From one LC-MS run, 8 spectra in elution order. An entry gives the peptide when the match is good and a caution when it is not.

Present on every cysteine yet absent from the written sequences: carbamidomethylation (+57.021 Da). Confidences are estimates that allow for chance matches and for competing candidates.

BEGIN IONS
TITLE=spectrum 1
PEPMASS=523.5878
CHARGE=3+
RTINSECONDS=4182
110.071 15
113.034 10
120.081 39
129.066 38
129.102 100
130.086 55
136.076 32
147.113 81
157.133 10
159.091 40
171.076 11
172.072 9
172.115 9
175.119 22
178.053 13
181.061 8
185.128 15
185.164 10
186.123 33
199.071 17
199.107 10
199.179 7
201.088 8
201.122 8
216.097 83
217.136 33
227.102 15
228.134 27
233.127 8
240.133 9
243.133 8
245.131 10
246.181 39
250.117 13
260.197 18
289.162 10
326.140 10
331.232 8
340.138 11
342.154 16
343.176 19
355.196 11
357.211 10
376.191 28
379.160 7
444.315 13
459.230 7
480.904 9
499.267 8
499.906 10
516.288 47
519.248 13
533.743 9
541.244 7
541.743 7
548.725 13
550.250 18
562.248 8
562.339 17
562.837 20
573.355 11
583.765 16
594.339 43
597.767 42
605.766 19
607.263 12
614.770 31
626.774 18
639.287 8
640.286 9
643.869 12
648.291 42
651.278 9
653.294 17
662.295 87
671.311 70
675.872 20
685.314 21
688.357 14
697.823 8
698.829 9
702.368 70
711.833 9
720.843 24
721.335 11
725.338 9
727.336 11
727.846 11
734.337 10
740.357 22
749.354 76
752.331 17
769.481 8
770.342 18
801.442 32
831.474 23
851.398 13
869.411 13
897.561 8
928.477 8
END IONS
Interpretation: AGVIEGNVSTVEEVK with a calcium ion in place of two protons (+37.947 Da) (unlocalised) (good)
Measured neutral mass: 1567.742 Da
Fragment assignments: {"129.066": "b2", "129.102": "y1-H2O", "130.086": "y1-NH3", "147.113": "y1", "228.134": "b3", "246.181": "y2", "357.211": "y3-H2O", "499.906": "y14+++", "541.244": "y10-H2O++", "541.743": "y10-H2O++ isotope", "550.250": "y10++", "605.766": "y11-H2O++", "614.770": "y11++", "671.311": "y12++", "711.833": "y13-H2O++", "720.843": "y13++", "740.357": "y14-H2O++", "749.354": "y14++", "928.477": "b10"}

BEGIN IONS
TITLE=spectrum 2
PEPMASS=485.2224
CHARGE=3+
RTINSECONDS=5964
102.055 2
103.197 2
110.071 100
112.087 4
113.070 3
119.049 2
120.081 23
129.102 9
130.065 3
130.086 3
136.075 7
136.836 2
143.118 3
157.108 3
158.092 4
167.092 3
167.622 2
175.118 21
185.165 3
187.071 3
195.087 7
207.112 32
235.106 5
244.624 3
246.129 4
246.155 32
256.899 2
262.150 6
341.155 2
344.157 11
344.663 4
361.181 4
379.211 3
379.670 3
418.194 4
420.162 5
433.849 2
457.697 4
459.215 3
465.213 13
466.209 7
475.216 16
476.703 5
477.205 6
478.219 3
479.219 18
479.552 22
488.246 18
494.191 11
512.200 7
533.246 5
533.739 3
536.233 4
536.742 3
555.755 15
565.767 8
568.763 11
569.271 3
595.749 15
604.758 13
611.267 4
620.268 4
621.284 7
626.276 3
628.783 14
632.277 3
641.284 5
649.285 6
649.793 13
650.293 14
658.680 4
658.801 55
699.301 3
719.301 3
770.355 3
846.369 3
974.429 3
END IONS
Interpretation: unknown
Measured neutral mass: 1452.645 Da

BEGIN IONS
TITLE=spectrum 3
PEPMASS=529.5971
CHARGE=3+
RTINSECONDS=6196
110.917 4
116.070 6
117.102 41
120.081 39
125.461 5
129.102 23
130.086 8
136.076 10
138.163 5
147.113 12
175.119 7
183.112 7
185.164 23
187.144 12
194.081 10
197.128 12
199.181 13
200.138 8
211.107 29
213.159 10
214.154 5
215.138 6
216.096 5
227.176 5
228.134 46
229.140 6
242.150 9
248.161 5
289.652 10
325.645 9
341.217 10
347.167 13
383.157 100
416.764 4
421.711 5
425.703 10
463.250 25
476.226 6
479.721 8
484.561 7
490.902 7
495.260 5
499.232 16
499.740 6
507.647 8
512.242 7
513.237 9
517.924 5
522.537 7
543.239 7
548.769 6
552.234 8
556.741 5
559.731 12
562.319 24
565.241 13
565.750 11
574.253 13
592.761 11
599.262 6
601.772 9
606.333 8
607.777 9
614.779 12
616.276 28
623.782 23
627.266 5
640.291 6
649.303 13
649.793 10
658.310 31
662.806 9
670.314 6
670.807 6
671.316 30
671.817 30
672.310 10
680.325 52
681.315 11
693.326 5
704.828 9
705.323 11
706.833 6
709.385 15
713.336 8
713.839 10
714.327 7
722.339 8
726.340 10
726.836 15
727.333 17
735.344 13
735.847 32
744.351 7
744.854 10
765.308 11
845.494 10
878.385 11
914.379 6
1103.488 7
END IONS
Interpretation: VQLVGDDLFVTNTK plus a calcium ion in place of two protons (+37.947 Da), site not determined (good)
Measured neutral mass: 1585.769 Da
Fragment assignments: {"116.070": "y2-NH3++", "120.081": "F immonium", "129.102": "y1-H2O", "130.086": "y1-NH3", "147.113": "y1", "200.138": "a2", "211.107": "b2-NH3", "228.134": "b2", "248.161": "y2", "341.217": "b3", "463.250": "y4", "562.319": "y5", "565.241": "y10-H2O++", "574.253": "y10++", "614.779": "y11-H2O++", "623.782": "y11++", "671.316": "y12-H2O++", "671.817": "y12-NH3++", "680.325": "y12++", "709.385": "y6", "735.344": "y13-H2O++", "735.847": "y13-NH3++", "744.351": "y13++", "744.854": "y13++ isotope", "765.308": "b7", "878.385": "b8"}

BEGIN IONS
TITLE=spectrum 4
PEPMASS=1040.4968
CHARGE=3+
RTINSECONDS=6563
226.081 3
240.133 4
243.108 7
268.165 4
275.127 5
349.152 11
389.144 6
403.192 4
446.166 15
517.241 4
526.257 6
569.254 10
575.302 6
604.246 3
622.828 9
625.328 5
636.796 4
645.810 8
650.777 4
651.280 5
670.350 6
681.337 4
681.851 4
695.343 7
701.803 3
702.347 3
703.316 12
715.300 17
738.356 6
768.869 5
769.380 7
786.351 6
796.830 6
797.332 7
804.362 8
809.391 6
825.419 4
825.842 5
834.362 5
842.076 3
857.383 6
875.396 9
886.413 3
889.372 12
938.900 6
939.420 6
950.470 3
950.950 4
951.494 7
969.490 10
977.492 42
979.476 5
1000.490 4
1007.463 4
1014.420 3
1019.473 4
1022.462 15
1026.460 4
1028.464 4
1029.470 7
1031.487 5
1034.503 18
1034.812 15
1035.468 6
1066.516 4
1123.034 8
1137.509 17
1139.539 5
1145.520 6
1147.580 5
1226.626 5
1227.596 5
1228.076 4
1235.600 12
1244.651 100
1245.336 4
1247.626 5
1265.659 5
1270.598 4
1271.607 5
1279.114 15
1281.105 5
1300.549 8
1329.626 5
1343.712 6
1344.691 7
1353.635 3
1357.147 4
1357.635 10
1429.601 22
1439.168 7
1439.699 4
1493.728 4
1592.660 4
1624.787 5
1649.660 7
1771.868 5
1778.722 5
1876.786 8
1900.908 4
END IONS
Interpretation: QNYGVSPENMVQFMNNKGELNVVYTSR via the M+1 peak (good)
Modifications: none | Matched intensity: 16% | Measured neutral mass: 3118.469 Da (M+1 peak)
Fragment assignments: {"226.081": "b2-NH3", "243.108": "b2", "389.144": "b3-NH3", "446.166": "b4-NH3", "526.257": "y4", "625.328": "y5", "681.851": "y12-NH3++", "857.383": "b8-H2O", "875.396": "b8", "950.470": "y16++", "1034.503": "parent-NH3+++", "1235.600": "y21++", "1270.598": "y22-NH3++", "1279.114": "y22++", "1357.147": "y24++", "1624.787": "y14", "1771.868": "y15"}

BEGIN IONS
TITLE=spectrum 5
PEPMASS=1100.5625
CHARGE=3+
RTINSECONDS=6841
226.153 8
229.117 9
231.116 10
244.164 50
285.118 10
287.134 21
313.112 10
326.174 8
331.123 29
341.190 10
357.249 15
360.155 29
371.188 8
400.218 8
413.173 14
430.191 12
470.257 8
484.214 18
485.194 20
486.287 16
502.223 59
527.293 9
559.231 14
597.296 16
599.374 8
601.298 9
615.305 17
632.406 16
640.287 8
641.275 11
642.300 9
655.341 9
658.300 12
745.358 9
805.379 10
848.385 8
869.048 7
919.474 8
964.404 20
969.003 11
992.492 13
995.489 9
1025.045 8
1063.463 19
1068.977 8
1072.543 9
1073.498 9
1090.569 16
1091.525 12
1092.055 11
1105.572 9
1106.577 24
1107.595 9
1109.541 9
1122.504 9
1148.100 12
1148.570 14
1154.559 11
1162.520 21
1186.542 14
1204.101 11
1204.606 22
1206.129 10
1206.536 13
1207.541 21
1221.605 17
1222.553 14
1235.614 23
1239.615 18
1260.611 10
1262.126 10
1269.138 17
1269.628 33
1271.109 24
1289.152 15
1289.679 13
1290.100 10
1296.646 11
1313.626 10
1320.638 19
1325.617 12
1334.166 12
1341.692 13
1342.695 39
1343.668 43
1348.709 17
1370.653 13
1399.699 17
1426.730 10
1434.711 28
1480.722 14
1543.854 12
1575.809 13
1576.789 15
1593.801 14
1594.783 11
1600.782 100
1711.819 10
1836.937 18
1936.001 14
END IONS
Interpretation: NTSQAIFENNMLVNFNILEACKDFKIPK via the M+1 peak (good)
Modifications: only the fixed ones | Matched intensity: 36% | Measured neutral mass: 3298.666 Da (M+1 peak)
Fragment assignments: {"226.153": "y2-H2O", "244.164": "y2", "285.118": "b3-H2O", "287.134": "SQA internal", "357.249": "y3", "400.218": "SQAI internal", "413.173": "b4-H2O", "470.257": "NILE internal", "484.214": "b5-H2O", "485.194": "b5-NH3", "502.223": "b5", "597.296": "b6-H2O", "615.305": "b6", "632.406": "y5", "745.358": "b7-NH3", "1025.045": "y17++", "1090.569": "y18++", "1106.577": "y9", "1204.606": "y20++", "1235.614": "y10", "1260.611": "y21-NH3++", "1269.138": "y21++", "1325.617": "b23-NH3++", "1334.166": "y22-NH3++", "1342.695": "y22++", "1348.709": "y11", "1434.711": "y24++", "1576.789": "b27++", "1836.937": "y15", "1936.001": "y16"}

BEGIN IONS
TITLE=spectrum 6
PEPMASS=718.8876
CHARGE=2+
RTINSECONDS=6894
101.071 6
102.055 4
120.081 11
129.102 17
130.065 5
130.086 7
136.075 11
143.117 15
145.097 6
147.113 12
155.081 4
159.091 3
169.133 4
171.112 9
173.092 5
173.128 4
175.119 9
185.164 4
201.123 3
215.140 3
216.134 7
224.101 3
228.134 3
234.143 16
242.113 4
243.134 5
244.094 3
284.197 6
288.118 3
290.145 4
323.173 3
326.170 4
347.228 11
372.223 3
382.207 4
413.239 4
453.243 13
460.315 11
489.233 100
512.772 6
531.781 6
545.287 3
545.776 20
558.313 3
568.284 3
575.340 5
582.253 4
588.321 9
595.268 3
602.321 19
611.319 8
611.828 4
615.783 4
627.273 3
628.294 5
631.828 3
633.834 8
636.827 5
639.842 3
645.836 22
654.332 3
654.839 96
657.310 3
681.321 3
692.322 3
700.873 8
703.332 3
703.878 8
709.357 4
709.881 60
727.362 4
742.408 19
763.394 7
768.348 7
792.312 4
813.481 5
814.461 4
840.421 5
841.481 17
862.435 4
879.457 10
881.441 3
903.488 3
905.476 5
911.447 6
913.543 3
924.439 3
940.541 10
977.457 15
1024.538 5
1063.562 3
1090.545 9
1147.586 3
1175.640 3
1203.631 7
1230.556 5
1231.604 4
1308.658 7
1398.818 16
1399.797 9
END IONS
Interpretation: unknown
Measured neutral mass: 1435.761 Da

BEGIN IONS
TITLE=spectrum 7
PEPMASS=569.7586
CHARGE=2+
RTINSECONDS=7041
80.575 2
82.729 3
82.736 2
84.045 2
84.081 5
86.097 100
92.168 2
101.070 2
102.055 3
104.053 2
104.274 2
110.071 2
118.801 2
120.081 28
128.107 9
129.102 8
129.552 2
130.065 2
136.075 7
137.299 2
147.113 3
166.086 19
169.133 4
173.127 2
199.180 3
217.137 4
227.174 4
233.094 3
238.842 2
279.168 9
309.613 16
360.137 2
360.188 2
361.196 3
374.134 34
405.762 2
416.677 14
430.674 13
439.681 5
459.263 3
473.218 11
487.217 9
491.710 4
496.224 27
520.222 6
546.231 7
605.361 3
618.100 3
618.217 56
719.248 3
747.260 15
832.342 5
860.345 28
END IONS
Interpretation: VGPNPDELLF, carrying a calcium ion in place of two protons (+37.947 Da) at an undetermined site (tentative)
Measured neutral mass: 1137.503 Da
Fragment assignments: {"84.045": "E-H2O immonium", "86.097": "L/I immonium", "102.055": "E immonium", "120.081": "F immonium", "129.102": "a2", "166.086": "y1", "199.180": "LL-CO internal", "227.174": "LL internal", "279.168": "y2", "618.217": "b6", "747.260": "b7", "860.345": "b8"}

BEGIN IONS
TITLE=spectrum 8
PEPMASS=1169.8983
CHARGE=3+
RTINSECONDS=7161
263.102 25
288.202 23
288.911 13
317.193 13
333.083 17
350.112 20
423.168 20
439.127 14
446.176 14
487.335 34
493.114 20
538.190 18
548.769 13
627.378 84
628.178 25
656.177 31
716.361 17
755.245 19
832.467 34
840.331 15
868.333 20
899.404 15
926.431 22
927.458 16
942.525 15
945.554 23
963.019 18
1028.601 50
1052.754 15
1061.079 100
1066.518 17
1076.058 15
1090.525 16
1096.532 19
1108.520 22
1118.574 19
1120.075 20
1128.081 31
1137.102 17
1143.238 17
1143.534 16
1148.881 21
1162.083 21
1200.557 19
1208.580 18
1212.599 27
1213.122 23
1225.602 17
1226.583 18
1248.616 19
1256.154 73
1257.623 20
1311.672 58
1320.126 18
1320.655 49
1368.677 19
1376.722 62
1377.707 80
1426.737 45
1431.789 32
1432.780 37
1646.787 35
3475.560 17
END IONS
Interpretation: GCDCYVIQSTSDPVNEHIMELLIMVDALKR via the M+1 peak (good); else GCDCYVIQ[+0.9840]STSDPVNEHIMELLIMVDALKR (speculative)
Modifications: only the fixed ones | Matched intensity: 36% | Measured neutral mass: 3506.673 Da (M+1 peak)
Fragment assignments, taking the likeliest candidate: {"333.083": "b3", "423.168": "CYV internal", "439.127": "DCY internal", "487.335": "y4", "493.114": "b4", "656.177": "b5", "755.245": "b6", "832.467": "y7", "840.331": "a7", "868.333": "b7", "945.554": "y8", "963.019": "y16++", "1061.079": "y18++", "1118.574": "y19++", "1256.154": "y22++", "1311.672": "y23-NH3++", "1376.722": "y24++", "1431.789": "y12"}

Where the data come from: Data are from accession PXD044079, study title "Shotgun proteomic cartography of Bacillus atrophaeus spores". Sample source (organism): Bacillus atrophaeus ATCC 9372. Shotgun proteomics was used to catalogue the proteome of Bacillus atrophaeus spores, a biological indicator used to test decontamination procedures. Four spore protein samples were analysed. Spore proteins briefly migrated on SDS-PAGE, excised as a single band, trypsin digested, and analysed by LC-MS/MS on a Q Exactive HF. Recorded for this sample: strain: ATCC 9372; material: spores; extract: SDS-PAGE single band, trypsin digest. Proteolysis was carried out with trypsin. What were the spectra measured on? Q Exactive HF.